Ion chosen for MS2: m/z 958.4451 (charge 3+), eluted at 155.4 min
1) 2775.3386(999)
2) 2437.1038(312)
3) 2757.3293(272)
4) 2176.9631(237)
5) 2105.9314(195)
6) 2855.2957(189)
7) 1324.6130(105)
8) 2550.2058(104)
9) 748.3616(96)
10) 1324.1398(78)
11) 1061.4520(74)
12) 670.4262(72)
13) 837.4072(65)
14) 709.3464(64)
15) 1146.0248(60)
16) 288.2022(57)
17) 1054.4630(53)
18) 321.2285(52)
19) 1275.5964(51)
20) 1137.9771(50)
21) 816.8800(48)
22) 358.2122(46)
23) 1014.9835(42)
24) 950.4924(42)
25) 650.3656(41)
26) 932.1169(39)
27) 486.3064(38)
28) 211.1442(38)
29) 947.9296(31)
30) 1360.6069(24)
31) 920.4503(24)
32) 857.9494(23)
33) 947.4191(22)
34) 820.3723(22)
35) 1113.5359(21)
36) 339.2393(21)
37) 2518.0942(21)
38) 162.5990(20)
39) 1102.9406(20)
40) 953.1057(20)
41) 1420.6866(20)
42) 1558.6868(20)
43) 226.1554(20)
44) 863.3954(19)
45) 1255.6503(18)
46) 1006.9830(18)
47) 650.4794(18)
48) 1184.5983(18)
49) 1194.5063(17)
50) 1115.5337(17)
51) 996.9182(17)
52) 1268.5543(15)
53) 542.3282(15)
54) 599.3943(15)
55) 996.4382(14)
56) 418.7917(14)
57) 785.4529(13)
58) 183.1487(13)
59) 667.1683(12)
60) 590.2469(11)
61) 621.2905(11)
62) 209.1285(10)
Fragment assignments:
288.2022,y2
209.1285,y3(2+)
748.3616,y6
863.3954,y7
1137.9771,y18(2+)
1194.5063,y19(2+)
1324.6130,y21(2+)
226.1554,b2
339.2393,b3
486.3064,b4
599.3943,b5
670.4262,b6
857.9494,b14(2+)
1061.4520,y9-H3PO4
947.4191,y15-H3PO4(2+)
2105.9314,y17-H3PO4
2176.9631,y18-H3PO4
2437.1038,y20-H3PO4
2518.0942,y20-NH3
2550.2058,y21-H3PO4
1275.5964,y21-H3PO4(2+)
1324.1398,y22-H3PO4(2+)
321.2285,b3-H2O
1054.4630,b17-H2O(2+)
183.1487,int(PL-CO)
211.1442,int(PL)
358.2122,int(PLF)
Ranked matches: {"KPLFLAPDFDRWLDES[+79.9663]DAEMELR": 0.99}
Mods: phosphorylation on S16; Chemical formula: C126H190N31O42PS; Order not fixed by the main ion series: K1-P2, P7-D14, E15-S16, A18-M20, L22-R23

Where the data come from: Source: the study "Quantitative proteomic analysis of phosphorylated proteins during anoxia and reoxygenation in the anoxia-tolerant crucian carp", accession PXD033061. The sample under study is from Carassius carassius. Recorded for this sample: material: brain; extract: phosphopeptides (TiO2 enrichment). The peptides come from proteins digested with trypsin. Instrument used: Q Exactive.